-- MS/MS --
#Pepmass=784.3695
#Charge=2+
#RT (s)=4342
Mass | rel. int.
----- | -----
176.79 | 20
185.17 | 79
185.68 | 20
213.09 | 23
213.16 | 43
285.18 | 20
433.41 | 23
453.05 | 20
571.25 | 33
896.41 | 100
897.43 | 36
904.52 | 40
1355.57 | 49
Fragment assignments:
571.25,y4
896.41,y7
1355.57,y12
213.16,b2
185.17,a2
Ranking:
#1 VIGDDTAPVEYC(pam)SK [40%]
Measured neutral mass: 1566.724 Da

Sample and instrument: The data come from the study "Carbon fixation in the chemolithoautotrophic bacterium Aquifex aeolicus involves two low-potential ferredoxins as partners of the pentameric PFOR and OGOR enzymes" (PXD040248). Sample: Aquifex aeolicus. Conditions of this sample: strain: VF5; material: cells; medium: SME mineral medium with H2/CO2 and thiosulfate; time: late exponential phase; extract: soluble fraction. The sample was digested using trypsin. Instrument: Q Exactive (fragmentation by HCD).